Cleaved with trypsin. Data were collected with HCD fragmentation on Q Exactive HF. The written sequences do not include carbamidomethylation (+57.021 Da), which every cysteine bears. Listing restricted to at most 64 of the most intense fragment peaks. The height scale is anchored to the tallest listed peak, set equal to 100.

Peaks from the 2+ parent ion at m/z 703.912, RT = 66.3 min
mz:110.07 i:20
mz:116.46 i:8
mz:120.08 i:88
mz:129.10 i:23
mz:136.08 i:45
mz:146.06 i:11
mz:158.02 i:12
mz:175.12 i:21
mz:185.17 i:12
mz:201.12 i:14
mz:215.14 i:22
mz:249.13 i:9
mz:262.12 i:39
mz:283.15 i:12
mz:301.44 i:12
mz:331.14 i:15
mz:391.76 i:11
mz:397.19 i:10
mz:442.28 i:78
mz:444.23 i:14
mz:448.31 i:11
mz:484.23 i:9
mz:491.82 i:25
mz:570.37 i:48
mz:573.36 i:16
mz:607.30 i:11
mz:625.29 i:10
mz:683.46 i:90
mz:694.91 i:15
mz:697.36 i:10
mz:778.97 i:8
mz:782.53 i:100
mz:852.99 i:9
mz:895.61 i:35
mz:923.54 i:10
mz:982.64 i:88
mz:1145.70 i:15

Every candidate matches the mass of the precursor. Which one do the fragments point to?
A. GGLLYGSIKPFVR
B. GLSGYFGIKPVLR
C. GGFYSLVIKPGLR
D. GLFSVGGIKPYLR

C, namely GGFYSLVIKPGLR.

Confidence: 0.99
Annotation: 120.08 is Imm-F | 136.08 is Imm-Y | 175.12 is y1 | 201.12 is internal SL | 262.12 is b3 | 391.76 is y7^2+ | 442.28 is y4 | 448.31 is y8^2+ | 491.82 is y9^2+ | 570.37 is y5 | 573.36 is y10^2+ | 607.30 is b6-H2O | 625.29 is b6 | 683.46 is y6 | 694.91 is prec-H2O^2+ | 782.53 is y7 | 895.61 is y8 | 982.64 is y9 | 1145.70 is y10